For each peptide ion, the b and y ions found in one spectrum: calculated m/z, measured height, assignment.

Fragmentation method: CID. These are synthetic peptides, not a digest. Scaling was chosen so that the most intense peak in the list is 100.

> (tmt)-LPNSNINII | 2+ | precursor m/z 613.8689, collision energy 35
m_z:343.254 | intensity:20 | assignment:b1; m_z:586.356 | intensity:20 | assignment:y5; m_z:868.509 | intensity:80 | assignment:b6; m_z:982.552 | intensity:100 | assignment:b7

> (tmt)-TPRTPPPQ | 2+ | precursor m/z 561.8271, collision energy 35
m_z:244.129 | intensity:17 | assignment:y2; m_z:331.218 | intensity:13 | assignment:b1; m_z:341.182 | intensity:99 | assignment:y3; m_z:343.213 | intensity:2 | assignment:b4^2+; m_z:348.195 | intensity:2 | assignment:y6^2+; m_z:391.740 | intensity:3 | assignment:b5^2+
m_z:396.722 | intensity:3 | assignment:y7^2+; m_z:428.271 | intensity:5 | assignment:b2; m_z:438.235 | intensity:31 | assignment:y4; m_z:440.266 | intensity:23 | assignment:b6^2+; m_z:488.793 | intensity:34 | assignment:b7^2+; m_z:539.282 | intensity:100 | assignment:y5
m_z:584.372 | intensity:6 | assignment:b3; m_z:685.419 | intensity:10 | assignment:b4; m_z:695.383 | intensity:1 | assignment:y6; m_z:792.436 | intensity:21 | assignment:y7; m_z:879.525 | intensity:3 | assignment:b6; m_z:976.578 | intensity:8 | assignment:b7

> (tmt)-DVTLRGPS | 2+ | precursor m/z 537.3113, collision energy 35
m_z:203.103 | intensity:9 | assignment:y2; m_z:260.124 | intensity:7 | assignment:y3; m_z:345.197 | intensity:38 | assignment:b1; m_z:407.753 | intensity:100 | assignment:b5^2+; m_z:416.225 | intensity:11 | assignment:y4; m_z:436.264 | intensity:24 | assignment:b6^2+
m_z:444.266 | intensity:13 | assignment:b2; m_z:484.790 | intensity:36 | assignment:b7^2+; m_z:545.313 | intensity:18 | assignment:b3; m_z:630.357 | intensity:18 | assignment:y6; m_z:658.397 | intensity:29 | assignment:b4; m_z:729.425 | intensity:40 | assignment:y7
m_z:814.498 | intensity:3 | assignment:b5

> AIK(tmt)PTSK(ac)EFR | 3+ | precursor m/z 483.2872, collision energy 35
m_z:175.119 | intensity:2 | assignment:y1; m_z:185.128 | intensity:6 | assignment:b2; m_z:271.697 | intensity:17 | assignment:b3^2+; m_z:322.187 | intensity:6 | assignment:y2; m_z:354.687 | intensity:1 | assignment:y5^2+; m_z:370.747 | intensity:3 | assignment:b5^2+
m_z:405.211 | intensity:3 | assignment:y6^2+; m_z:414.263 | intensity:5 | assignment:b6^2+; m_z:451.230 | intensity:4 | assignment:y3; m_z:453.738 | intensity:100 | assignment:y7^2+; m_z:499.316 | intensity:4 | assignment:b7^2+; m_z:542.386 | intensity:65 | assignment:b3
m_z:563.837 | intensity:6 | assignment:b8^2+; m_z:621.336 | intensity:5 | assignment:y4; m_z:632.367 | intensity:43 | assignment:y8^2+; m_z:637.371 | intensity:2 | assignment:b9^2+; m_z:708.367 | intensity:7 | assignment:y5; m_z:809.415 | intensity:3 | assignment:y6
m_z:906.468 | intensity:15 | assignment:y7

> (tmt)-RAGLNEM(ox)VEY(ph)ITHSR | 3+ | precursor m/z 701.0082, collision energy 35
m_z:229.158 | intensity:4 | assignment:b2^2+; m_z:250.632 | intensity:1 | assignment:y4^2+; m_z:257.669 | intensity:2 | assignment:b3^2+; m_z:262.151 | intensity:15 | assignment:y2; m_z:307.174 | intensity:1 | assignment:y5^2+; m_z:314.211 | intensity:5 | assignment:b4^2+
m_z:371.232 | intensity:26 | assignment:b5^2+; m_z:386.271 | intensity:13 | assignment:b1; m_z:399.210 | intensity:15 | assignment:y3; m_z:428.689 | intensity:8 | assignment:y6^2+; m_z:435.753 | intensity:58 | assignment:b6^2+; m_z:457.308 | intensity:10 | assignment:b2
m_z:493.211 | intensity:12 | assignment:y7^2+; m_z:500.258 | intensity:49 | assignment:y4; m_z:509.271 | intensity:43 | assignment:b7^2+; m_z:514.330 | intensity:12 | assignment:b3; m_z:542.745 | intensity:7 | assignment:y8^2+; m_z:558.805 | intensity:34 | assignment:b8^2+
m_z:613.342 | intensity:39 | assignment:y5; m_z:616.263 | intensity:29 | assignment:y9^2+; m_z:623.327 | intensity:42 | assignment:b9^2+; m_z:627.414 | intensity:28 | assignment:b4; m_z:680.784 | intensity:100 | assignment:y10^2+; m_z:737.805 | intensity:8 | assignment:y11^2+
m_z:741.457 | intensity:9 | assignment:b5; m_z:744.841 | intensity:24 | assignment:b10^2+; m_z:801.383 | intensity:27 | assignment:b11^2+; m_z:851.907 | intensity:11 | assignment:b12^2+; m_z:856.371 | intensity:32 | assignment:y6; m_z:858.377 | intensity:10 | assignment:y14^2+
m_z:870.500 | intensity:15 | assignment:b6; m_z:920.437 | intensity:10 | assignment:b13^2+; m_z:963.953 | intensity:27 | assignment:b14^2+; m_z:985.414 | intensity:24 | assignment:y7; m_z:1017.535 | intensity:8 | assignment:b7; m_z:1084.482 | intensity:20 | assignment:y8
m_z:1116.603 | intensity:7 | assignment:b8; m_z:1231.518 | intensity:7 | assignment:y9; m_z:1245.646 | intensity:22 | assignment:b9; m_z:1601.760 | intensity:3 | assignment:b11

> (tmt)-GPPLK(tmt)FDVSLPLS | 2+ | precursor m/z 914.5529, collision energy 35
m_z:287.192 | intensity:1 | assignment:b1; m_z:316.187 | intensity:3 | assignment:y3; m_z:549.857 | intensity:2 | assignment:b6^2+; m_z:594.381 | intensity:1 | assignment:b4; m_z:607.371 | intensity:63 | assignment:b7^2+; m_z:656.905 | intensity:20 | assignment:b8^2+
m_z:700.421 | intensity:61 | assignment:b9^2+; m_z:722.934 | intensity:1 | assignment:y11^2+; m_z:756.963 | intensity:100 | assignment:b10^2+; m_z:771.461 | intensity:4 | assignment:y12^2+; m_z:805.490 | intensity:10 | assignment:b11^2+; m_z:862.032 | intensity:37 | assignment:b12^2+
m_z:877.467 | intensity:1 | assignment:y8; m_z:951.639 | intensity:2 | assignment:b5; m_z:1098.708 | intensity:2 | assignment:b6; m_z:1213.734 | intensity:4 | assignment:b7; m_z:1234.724 | intensity:1 | assignment:y9; m_z:1312.803 | intensity:3 | assignment:b8
m_z:1399.835 | intensity:4 | assignment:b9; m_z:1512.919 | intensity:11 | assignment:b10; m_z:1541.914 | intensity:2 | assignment:y12

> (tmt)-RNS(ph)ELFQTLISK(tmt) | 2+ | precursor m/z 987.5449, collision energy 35
m_z:376.276 | intensity:17 | assignment:y1; m_z:386.271 | intensity:4 | assignment:b1; m_z:463.308 | intensity:15 | assignment:y2; m_z:500.314 | intensity:3 | assignment:b2; m_z:528.758 | intensity:1 | assignment:b6^2+; m_z:576.392 | intensity:8 | assignment:y3
m_z:643.311 | intensity:1 | assignment:b8^2+; m_z:654.392 | intensity:2 | assignment:y9^2+; m_z:667.313 | intensity:1 | assignment:b3; m_z:689.476 | intensity:9 | assignment:y4; m_z:699.853 | intensity:4 | assignment:b9^2+; m_z:737.891 | intensity:1 | assignment:y10^2+
m_z:756.395 | intensity:4 | assignment:b10^2+; m_z:790.524 | intensity:10 | assignment:y5; m_z:794.913 | intensity:2 | assignment:y11^2+; m_z:796.355 | intensity:4 | assignment:b4; m_z:799.911 | intensity:100 | assignment:b11^2+; m_z:909.439 | intensity:18 | assignment:b5
m_z:918.582 | intensity:14 | assignment:y6; m_z:1056.508 | intensity:6 | assignment:b6; m_z:1065.651 | intensity:9 | assignment:y7; m_z:1178.735 | intensity:11 | assignment:y8; m_z:1184.566 | intensity:5 | assignment:b7; m_z:1285.614 | intensity:1 | assignment:b8
m_z:1307.777 | intensity:12 | assignment:y9; m_z:1398.698 | intensity:3 | assignment:b9; m_z:1474.776 | intensity:2 | assignment:y10; m_z:1511.782 | intensity:9 | assignment:b10; m_z:1588.818 | intensity:2 | assignment:y11; m_z:1598.814 | intensity:1 | assignment:b11

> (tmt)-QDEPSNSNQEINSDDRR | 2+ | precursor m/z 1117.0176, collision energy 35
m_z:331.220 | intensity:15 | assignment:y2; m_z:358.229 | intensity:6 | assignment:b1; m_z:446.247 | intensity:14 | assignment:y3; m_z:473.256 | intensity:100 | assignment:b2; m_z:602.298 | intensity:53 | assignment:b3; m_z:648.306 | intensity:1 | assignment:y5
m_z:724.330 | intensity:1 | assignment:y12^2+; m_z:762.349 | intensity:4 | assignment:y6; m_z:767.846 | intensity:5 | assignment:y13^2+; m_z:786.383 | intensity:4 | assignment:b5; m_z:816.372 | intensity:35 | assignment:y14^2+; m_z:875.433 | intensity:8 | assignment:y7
m_z:880.893 | intensity:77 | assignment:y15^2+; m_z:900.426 | intensity:11 | assignment:b6; m_z:938.407 | intensity:11 | assignment:y16^2+; m_z:987.458 | intensity:6 | assignment:b7; m_z:1004.476 | intensity:4 | assignment:y8; m_z:1029.962 | intensity:48 | assignment:b16^2+
m_z:1101.501 | intensity:7 | assignment:b8; m_z:1229.560 | intensity:9 | assignment:b9; m_z:1246.577 | intensity:2 | assignment:y10; m_z:1333.609 | intensity:3 | assignment:y11; m_z:1358.602 | intensity:24 | assignment:b10; m_z:1471.686 | intensity:10 | assignment:b11
m_z:1534.684 | intensity:1 | assignment:y13; m_z:1585.729 | intensity:8 | assignment:b12; m_z:1631.737 | intensity:20 | assignment:y14; m_z:1672.761 | intensity:2 | assignment:b13; m_z:1760.779 | intensity:29 | assignment:y15; m_z:1787.788 | intensity:45 | assignment:b14
m_z:1902.815 | intensity:47 | assignment:b15

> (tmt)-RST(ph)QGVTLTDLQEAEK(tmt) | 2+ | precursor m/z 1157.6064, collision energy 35
m_z:376.276 | intensity:28 | assignment:y1; m_z:386.271 | intensity:5 | assignment:b1; m_z:473.303 | intensity:10 | assignment:b2; m_z:505.318 | intensity:2 | assignment:y2; m_z:576.355 | intensity:15 | assignment:y3; m_z:576.802 | intensity:6 | assignment:b8^2+
m_z:581.811 | intensity:1 | assignment:y8^2+; m_z:627.326 | intensity:3 | assignment:b9^2+; m_z:638.353 | intensity:10 | assignment:y9^2+; m_z:654.317 | intensity:2 | assignment:b3; m_z:684.840 | intensity:13 | assignment:b10^2+; m_z:688.877 | intensity:5 | assignment:y10^2+
m_z:705.398 | intensity:8 | assignment:y4; m_z:741.382 | intensity:2 | assignment:b11^2+; m_z:766.922 | intensity:3 | assignment:y12^2+; m_z:782.376 | intensity:12 | assignment:b4; m_z:830.951 | intensity:10 | assignment:y13^2+; m_z:833.457 | intensity:15 | assignment:y5
m_z:839.397 | intensity:7 | assignment:b5; m_z:869.932 | intensity:15 | assignment:b13^2+; m_z:905.451 | intensity:4 | assignment:b14^2+; m_z:921.458 | intensity:8 | assignment:y14^2+; m_z:938.466 | intensity:35 | assignment:b6; m_z:946.541 | intensity:100 | assignment:y6
m_z:964.974 | intensity:4 | assignment:y15^2+; m_z:969.972 | intensity:78 | assignment:b15^2+; m_z:1039.514 | intensity:8 | assignment:b7; m_z:1061.568 | intensity:26 | assignment:y7; m_z:1162.615 | intensity:2 | assignment:y8; m_z:1253.645 | intensity:7 | assignment:b9
m_z:1275.699 | intensity:17 | assignment:y9; m_z:1368.672 | intensity:37 | assignment:b10; m_z:1376.747 | intensity:24 | assignment:y10; m_z:1475.815 | intensity:4 | assignment:y11; m_z:1481.756 | intensity:2 | assignment:b11; m_z:1532.837 | intensity:19 | assignment:y12
m_z:1660.896 | intensity:20 | assignment:y13; m_z:1738.857 | intensity:6 | assignment:b13; m_z:1809.895 | intensity:1 | assignment:b14; m_z:1841.910 | intensity:3 | assignment:y14; m_z:1928.942 | intensity:4 | assignment:y15; m_z:1938.937 | intensity:6 | assignment:b15

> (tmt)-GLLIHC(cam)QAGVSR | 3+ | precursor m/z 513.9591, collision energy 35
m_z:175.119 | intensity:4 | assignment:y1; m_z:245.143 | intensity:2 | assignment:y5^2+; m_z:262.151 | intensity:3 | assignment:y2; m_z:287.192 | intensity:2 | assignment:b1; m_z:361.219 | intensity:3 | assignment:y3; m_z:382.255 | intensity:50 | assignment:b5^2+
m_z:389.187 | intensity:18 | assignment:y7^2+; m_z:400.276 | intensity:28 | assignment:b2; m_z:418.241 | intensity:26 | assignment:y4; m_z:457.717 | intensity:58 | assignment:y8^2+; m_z:462.270 | intensity:30 | assignment:b6^2+; m_z:489.278 | intensity:46 | assignment:y5
m_z:526.300 | intensity:17 | assignment:b7^2+; m_z:561.818 | intensity:26 | assignment:b8^2+; m_z:570.801 | intensity:2 | assignment:y10^2+; m_z:590.329 | intensity:13 | assignment:b9^2+; m_z:617.337 | intensity:36 | assignment:y6; m_z:626.444 | intensity:100 | assignment:b4
m_z:627.343 | intensity:32 | assignment:y11^2+; m_z:639.863 | intensity:14 | assignment:b10^2+; m_z:683.379 | intensity:10 | assignment:b11^2+; m_z:763.503 | intensity:16 | assignment:b5; m_z:777.367 | intensity:64 | assignment:y7; m_z:914.426 | intensity:7 | assignment:y8

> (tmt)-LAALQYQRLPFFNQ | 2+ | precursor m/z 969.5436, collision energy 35
m_z:343.254 | intensity:8 | assignment:b1; m_z:408.188 | intensity:2 | assignment:y3; m_z:414.291 | intensity:10 | assignment:b2; m_z:485.328 | intensity:16 | assignment:b3; m_z:587.351 | intensity:10 | assignment:b8^2+; m_z:598.413 | intensity:13 | assignment:b4
m_z:643.893 | intensity:7 | assignment:b9^2+; m_z:652.309 | intensity:15 | assignment:y5; m_z:692.419 | intensity:3 | assignment:b10^2+; m_z:726.471 | intensity:20 | assignment:b5; m_z:727.383 | intensity:7 | assignment:y11^2+; m_z:765.393 | intensity:15 | assignment:y6
m_z:798.420 | intensity:2 | assignment:y13^2+; m_z:839.488 | intensity:30 | assignment:b12^2+; m_z:889.534 | intensity:10 | assignment:b6; m_z:896.509 | intensity:100 | assignment:b13^2+; m_z:921.494 | intensity:13 | assignment:y7; m_z:1017.593 | intensity:7 | assignment:b7
m_z:1049.553 | intensity:5 | assignment:y8; m_z:1173.694 | intensity:13 | assignment:b8; m_z:1212.616 | intensity:11 | assignment:y9; m_z:1286.778 | intensity:26 | assignment:b9; m_z:1340.675 | intensity:8 | assignment:y10; m_z:1453.759 | intensity:8 | assignment:y11
m_z:1524.796 | intensity:5 | assignment:y12; m_z:1530.899 | intensity:3 | assignment:b11; m_z:1595.833 | intensity:10 | assignment:y13; m_z:1677.968 | intensity:3 | assignment:b12

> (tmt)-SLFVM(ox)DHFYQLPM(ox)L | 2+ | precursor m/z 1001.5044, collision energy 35
m_z:317.202 | intensity:1 | assignment:b1; m_z:376.190 | intensity:47 | assignment:y3; m_z:430.286 | intensity:2 | assignment:b2; m_z:489.274 | intensity:9 | assignment:y4; m_z:538.276 | intensity:7 | assignment:b7^2+; m_z:577.355 | intensity:5 | assignment:b3
m_z:611.810 | intensity:13 | assignment:b8^2+; m_z:617.333 | intensity:2 | assignment:y5; m_z:676.423 | intensity:5 | assignment:b4; m_z:693.342 | intensity:19 | assignment:b9^2+; m_z:757.371 | intensity:96 | assignment:b10^2+; m_z:780.396 | intensity:3 | assignment:y6
m_z:813.913 | intensity:100 | assignment:b11^2+; m_z:823.459 | intensity:4 | assignment:b5; m_z:843.407 | intensity:1 | assignment:y13^2+; m_z:862.439 | intensity:7 | assignment:b12^2+; m_z:927.464 | intensity:5 | assignment:y7; m_z:935.957 | intensity:31 | assignment:b13^2+
m_z:938.485 | intensity:15 | assignment:b6; m_z:1064.523 | intensity:5 | assignment:y8; m_z:1075.544 | intensity:11 | assignment:b7; m_z:1179.550 | intensity:1 | assignment:y9; m_z:1222.613 | intensity:12 | assignment:b8; m_z:1326.586 | intensity:1 | assignment:y10
m_z:1385.676 | intensity:17 | assignment:b9; m_z:1425.654 | intensity:1 | assignment:y11; m_z:1513.735 | intensity:19 | assignment:b10; m_z:1626.819 | intensity:74 | assignment:b11

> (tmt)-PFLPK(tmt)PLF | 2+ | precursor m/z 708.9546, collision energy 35
m_z:376.223 | intensity:3 | assignment:y3; m_z:474.291 | intensity:45 | assignment:b2; m_z:521.347 | intensity:82 | assignment:b5^2+; m_z:569.873 | intensity:7 | assignment:b6^2+; m_z:587.375 | intensity:74 | assignment:b3; m_z:626.415 | intensity:84 | assignment:b7^2+
m_z:684.428 | intensity:4 | assignment:b4; m_z:733.481 | intensity:6 | assignment:y4; m_z:830.534 | intensity:100 | assignment:y5; m_z:943.618 | intensity:14 | assignment:y6; m_z:1041.686 | intensity:9 | assignment:b5; m_z:1090.686 | intensity:5 | assignment:y7